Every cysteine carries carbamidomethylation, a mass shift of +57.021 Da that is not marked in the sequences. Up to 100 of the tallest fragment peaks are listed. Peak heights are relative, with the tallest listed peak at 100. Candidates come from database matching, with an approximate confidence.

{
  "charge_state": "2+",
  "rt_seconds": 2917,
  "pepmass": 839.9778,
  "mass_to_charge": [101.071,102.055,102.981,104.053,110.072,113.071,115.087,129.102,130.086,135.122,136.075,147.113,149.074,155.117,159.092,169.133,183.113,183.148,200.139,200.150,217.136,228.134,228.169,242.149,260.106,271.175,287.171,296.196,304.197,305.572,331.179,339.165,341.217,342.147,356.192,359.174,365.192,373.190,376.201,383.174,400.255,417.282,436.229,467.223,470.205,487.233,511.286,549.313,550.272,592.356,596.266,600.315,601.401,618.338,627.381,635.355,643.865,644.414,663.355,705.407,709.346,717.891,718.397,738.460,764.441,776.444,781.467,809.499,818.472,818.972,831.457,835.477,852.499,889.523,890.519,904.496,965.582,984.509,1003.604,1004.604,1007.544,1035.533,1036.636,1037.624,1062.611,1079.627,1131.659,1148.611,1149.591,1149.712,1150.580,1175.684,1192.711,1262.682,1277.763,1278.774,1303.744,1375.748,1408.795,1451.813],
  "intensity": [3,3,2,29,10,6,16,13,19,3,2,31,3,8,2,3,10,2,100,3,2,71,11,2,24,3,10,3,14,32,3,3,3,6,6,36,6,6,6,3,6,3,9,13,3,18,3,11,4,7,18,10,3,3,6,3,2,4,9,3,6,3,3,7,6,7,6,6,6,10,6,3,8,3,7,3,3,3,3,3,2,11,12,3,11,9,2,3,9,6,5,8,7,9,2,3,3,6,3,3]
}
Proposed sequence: NLMQLNLAHNILR[Deamidated]K
How sure: 0.90
Modified residues: citrullination on R13
Formula: C73H127N23O20S
Monoisotopic mass: 1677.9348 Da
Bond coverage: 12 of 13
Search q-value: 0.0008
Protein's organism: Mus musculus
Assignments:
m/z 200.14: a2
m/z 228.13: b2
m/z 359.17: b3
m/z 147.11: y1
m/z 104.05: Imm-M
m/z 260.11: internal-MQ
m/z 130.09: y1-NH3
m/z 487.23: b4
m/z 304.20: y2
m/z 129.10: y1-H2O
m/z 1062.61: y9-NH3
m/z 1035.53: b9
m/z 110.07: Imm-H
m/z 287.17: y2-NH3
m/z 600.32: b5
m/z 436.23: internal-NLAH
m/z 1149.59: b10
m/z 1079.63: y9
m/z 852.50: y7
m/z 1175.68: y10-NH3
m/z 1192.71: y10
m/z 781.47: y6
m/z 400.26: y3-NH3
m/z 342.15: b3-NH3
m/z 373.19: internal-LMQ
m/z 1375.75: b12
m/z 764.44: y6-NH3
m/z 365.19: internal-HNI
m/z 831.46: precursor-NH3^2+
m/z 627.38: y5-NH3
m/z 356.19: internal-QLN
m/z 644.41: y5
m/z 718.40: y12-NH3^2+ isotope
m/z 101.07: Imm-Q
m/z 341.22: internal-LNL
m/z 1451.81: y12
m/z 835.48: y7-NH3
m/z 331.18: a3
m/z 470.21: b4-NH3
m/z 717.89: y12-NH3^2+
m/z 1303.74: y11-NH3
m/z 417.28: y3
m/z 271.18: internal-LR[Deamidated]
m/z 965.58: y8
m/z 1007.54: a9
m/z 242.15: internal-QL

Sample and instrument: Organism(s): Mus musculus. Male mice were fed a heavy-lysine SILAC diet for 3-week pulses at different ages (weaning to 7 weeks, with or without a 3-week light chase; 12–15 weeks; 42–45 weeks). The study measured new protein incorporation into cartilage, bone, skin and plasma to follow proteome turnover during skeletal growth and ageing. Sample conditions: treatment: pulsed SILAC heavy lysine diet. Proteolytic enzyme: trypsin. The technique used to fragment the peptides was HCD.